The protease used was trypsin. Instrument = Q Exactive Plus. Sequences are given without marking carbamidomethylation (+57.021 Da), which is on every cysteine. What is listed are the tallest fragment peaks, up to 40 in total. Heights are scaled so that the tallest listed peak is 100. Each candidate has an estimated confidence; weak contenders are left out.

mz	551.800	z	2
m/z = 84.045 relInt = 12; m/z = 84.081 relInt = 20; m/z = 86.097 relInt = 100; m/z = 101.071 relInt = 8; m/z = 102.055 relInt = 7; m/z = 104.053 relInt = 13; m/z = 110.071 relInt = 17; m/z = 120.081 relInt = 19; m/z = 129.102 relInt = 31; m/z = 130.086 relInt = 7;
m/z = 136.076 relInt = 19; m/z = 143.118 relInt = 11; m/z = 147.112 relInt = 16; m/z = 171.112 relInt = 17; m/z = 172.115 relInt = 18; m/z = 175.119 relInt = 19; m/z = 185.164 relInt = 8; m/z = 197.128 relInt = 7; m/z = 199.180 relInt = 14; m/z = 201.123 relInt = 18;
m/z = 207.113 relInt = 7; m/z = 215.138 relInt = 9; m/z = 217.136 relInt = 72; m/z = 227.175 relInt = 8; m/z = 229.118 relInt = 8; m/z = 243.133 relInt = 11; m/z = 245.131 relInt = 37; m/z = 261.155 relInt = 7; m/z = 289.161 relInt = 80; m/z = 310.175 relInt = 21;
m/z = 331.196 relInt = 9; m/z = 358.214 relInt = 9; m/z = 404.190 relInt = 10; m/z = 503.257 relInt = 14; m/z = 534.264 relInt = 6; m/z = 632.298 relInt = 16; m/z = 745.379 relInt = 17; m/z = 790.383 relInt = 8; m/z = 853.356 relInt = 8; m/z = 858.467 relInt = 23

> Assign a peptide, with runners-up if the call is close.
MILLEVN[Deamidated]NR, high

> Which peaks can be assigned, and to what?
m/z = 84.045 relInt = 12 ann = E-H2O immonium; m/z = 84.081 relInt = 20 ann = ?; m/z = 86.097 relInt = 100 ann = L/I immonium; m/z = 101.071 relInt = 8 ann = ?; m/z = 102.055 relInt = 7 ann = E immonium; m/z = 104.053 relInt = 13 ann = M immonium; m/z = 110.071 relInt = 17 ann = ?; m/z = 120.081 relInt = 19 ann = ?; m/z = 129.102 relInt = 31 ann = ?; m/z = 130.086 relInt = 7 ann = ?;
m/z = 136.076 relInt = 19 ann = ?; m/z = 143.118 relInt = 11 ann = ?; m/z = 147.112 relInt = 16 ann = ?; m/z = 171.112 relInt = 17 ann = ?; m/z = 172.115 relInt = 18 ann = ?; m/z = 175.119 relInt = 19 ann = y(1); m/z = 185.164 relInt = 8 ann = ?; m/z = 197.128 relInt = 7 ann = ?; m/z = 199.180 relInt = 14 ann = internal IL-CO; m/z = 201.123 relInt = 18 ann = internal EV-CO;
m/z = 207.113 relInt = 7 ann = ?; m/z = 215.138 relInt = 9 ann = internal LE-CO; m/z = 217.136 relInt = 72 ann = a(2); m/z = 227.175 relInt = 8 ann = internal IL; m/z = 229.118 relInt = 8 ann = internal EV; m/z = 243.133 relInt = 11 ann = internal LE; m/z = 245.131 relInt = 37 ann = b(2); m/z = 261.155 relInt = 7 ann = ?; m/z = 289.161 relInt = 80 ann = y(2); m/z = 310.175 relInt = 21 ann = ?;
m/z = 331.196 relInt = 9 ann = ?; m/z = 358.214 relInt = 9 ann = b(3); m/z = 404.190 relInt = 10 ann = y(3); m/z = 503.257 relInt = 14 ann = y(4); m/z = 534.264 relInt = 6 ann = ?; m/z = 632.298 relInt = 16 ann = y(5); m/z = 745.379 relInt = 17 ann = y(6); m/z = 790.383 relInt = 8 ann = ?; m/z = 853.356 relInt = 8 ann = ?; m/z = 858.467 relInt = 23 ann = y(7)

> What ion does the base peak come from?
The identity of the m/z 86.097 peak is L/I immonium: the immonium ion of leucine or isoleucine.

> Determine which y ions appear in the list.
y1, y2, y3, y4, y5, y6 and y7.

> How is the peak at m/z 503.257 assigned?
Assignment for m/z 503.257: y(4), i.e. the last 4 residues (VNNR), charge 1+.